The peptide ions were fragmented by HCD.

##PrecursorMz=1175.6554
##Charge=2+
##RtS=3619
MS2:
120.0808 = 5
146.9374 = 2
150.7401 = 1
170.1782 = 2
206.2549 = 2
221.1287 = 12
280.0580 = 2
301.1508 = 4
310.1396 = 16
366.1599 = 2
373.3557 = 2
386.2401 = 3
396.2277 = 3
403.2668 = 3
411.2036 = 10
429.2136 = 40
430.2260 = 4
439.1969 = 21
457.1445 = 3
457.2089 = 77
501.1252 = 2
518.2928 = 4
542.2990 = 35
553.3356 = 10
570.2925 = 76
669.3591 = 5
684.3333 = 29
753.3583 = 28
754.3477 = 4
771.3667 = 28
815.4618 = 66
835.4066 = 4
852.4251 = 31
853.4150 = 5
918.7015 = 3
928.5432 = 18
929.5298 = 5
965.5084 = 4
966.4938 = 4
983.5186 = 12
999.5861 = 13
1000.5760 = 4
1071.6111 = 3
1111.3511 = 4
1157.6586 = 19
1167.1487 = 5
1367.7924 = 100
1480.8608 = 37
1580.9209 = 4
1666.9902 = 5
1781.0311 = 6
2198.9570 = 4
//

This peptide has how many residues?
Length: 22 residues.

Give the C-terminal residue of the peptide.
Lysine, i.e. K.

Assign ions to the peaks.
* 403.2668 = y3+ +QKK
* 518.2928 = y4+ +D
* 815.4618 = y7+ +PSL
* 928.5432 = y8+ +L
* 999.5861 = y9+ +A
* 1157.6586 = y11+ +SA
* 1367.7924 = y13+ +PI
* 1480.8608 = y14+ +L
* 1666.9902 = y16+ +SV
* 1781.0311 = y17+ +N
* 1071.6111 = y20++ +TFI
* 310.1396 = b3+ +[-17.0265]-QPT
* 457.2089 = b4+ +F
* 570.2925 = b5+ +I
* 684.3333 = b6+ +N
* 771.3667 = b7+ +S
* 983.5186 = b9+ +VL
* 386.2401 = y3-NH3+
* 439.1969 = b4-H2O+
* 753.3583 = b7-H2O+
* 754.3477 = b7-NH3+
* 852.4251 = b8-H2O+
* 853.4150 = b8-NH3+
* 965.5084 = b9-H2O+
* 966.4938 = b9-NH3+
* 429.2136 = a4+
* 542.2990 = a5+
* 1167.1487 = parent-NH3++
* 301.1508 = int(NSV)
* 553.3356 = int(PISAAL)
* 669.3591 = int(PSLDQK)
* 120.0808 = immonium F

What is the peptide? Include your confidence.
[-17.0265]-QPTFINSVLPISAALPSLDQKK [very strong]

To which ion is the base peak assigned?
For m/z 1367.7924, the assignment is y13+: the last 13 residues (PISAALPSLDQKK), charge 1+.

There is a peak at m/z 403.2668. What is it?
m/z 403.2668 corresponds to y3+, i.e. the last 3 residues (QKK), charge 1+.

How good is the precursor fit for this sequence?
A theoretical m/z of 1175.6545 puts the error at +0.8 ppm.